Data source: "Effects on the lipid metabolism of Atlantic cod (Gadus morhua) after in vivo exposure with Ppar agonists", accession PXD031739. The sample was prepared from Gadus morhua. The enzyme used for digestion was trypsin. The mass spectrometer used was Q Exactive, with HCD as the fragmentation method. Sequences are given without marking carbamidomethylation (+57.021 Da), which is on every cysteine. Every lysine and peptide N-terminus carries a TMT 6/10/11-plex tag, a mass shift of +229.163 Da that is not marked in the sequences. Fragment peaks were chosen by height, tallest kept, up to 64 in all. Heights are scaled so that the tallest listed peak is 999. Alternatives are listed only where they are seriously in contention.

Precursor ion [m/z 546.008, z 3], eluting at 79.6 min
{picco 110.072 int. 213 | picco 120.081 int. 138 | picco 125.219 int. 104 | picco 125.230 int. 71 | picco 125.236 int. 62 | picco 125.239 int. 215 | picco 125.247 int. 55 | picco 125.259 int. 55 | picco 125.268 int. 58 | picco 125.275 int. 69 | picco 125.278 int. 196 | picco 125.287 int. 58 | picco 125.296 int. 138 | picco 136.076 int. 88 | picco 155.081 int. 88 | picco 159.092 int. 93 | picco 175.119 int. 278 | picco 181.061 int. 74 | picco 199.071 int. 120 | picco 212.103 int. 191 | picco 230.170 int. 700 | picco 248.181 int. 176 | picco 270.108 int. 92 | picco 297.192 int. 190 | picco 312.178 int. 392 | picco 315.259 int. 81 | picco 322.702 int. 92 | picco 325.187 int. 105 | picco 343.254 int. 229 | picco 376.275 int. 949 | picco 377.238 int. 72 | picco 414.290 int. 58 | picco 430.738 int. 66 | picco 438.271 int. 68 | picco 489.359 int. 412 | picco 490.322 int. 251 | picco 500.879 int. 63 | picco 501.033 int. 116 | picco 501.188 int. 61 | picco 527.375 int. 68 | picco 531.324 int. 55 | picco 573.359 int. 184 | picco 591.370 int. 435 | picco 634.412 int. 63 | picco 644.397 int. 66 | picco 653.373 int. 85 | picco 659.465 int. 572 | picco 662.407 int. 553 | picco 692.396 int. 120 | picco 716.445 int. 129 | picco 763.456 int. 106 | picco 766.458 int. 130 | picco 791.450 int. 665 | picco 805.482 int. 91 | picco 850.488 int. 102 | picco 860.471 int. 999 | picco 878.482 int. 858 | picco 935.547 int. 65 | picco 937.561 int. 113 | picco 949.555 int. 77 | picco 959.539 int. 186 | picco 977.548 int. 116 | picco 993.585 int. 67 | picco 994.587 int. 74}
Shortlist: {"LFTAESVIGLK": "99%"}
Formula: C71[13C]8H132N14[15N]2O20
Theoretical neutral mass: 1635.0013 Da
Bond coverage: 9 of 10
Source protein: Coatomer subunit delta (arcn1b, A0A8C4ZZF2)
Location: 336-346
Protein's organism: Gadus morhua
Precursor neutral mass: 1635.002 Da
Matched peaks:
860.471	b_6-18
376.275	y_1
878.482	b_6
230.170	whole tag
791.450	b_5
659.465	y_4
662.407	b_4
591.370	b_3
489.359	y_2
490.322	b_2
343.254	b_1
959.539	b_7-18
573.359	b_3-18
120.081	F immonium
977.548	b_7
763.456	a_5
850.488	a_6
315.259	a_1
949.555	a_7
644.397	b_4-18
634.412	a_4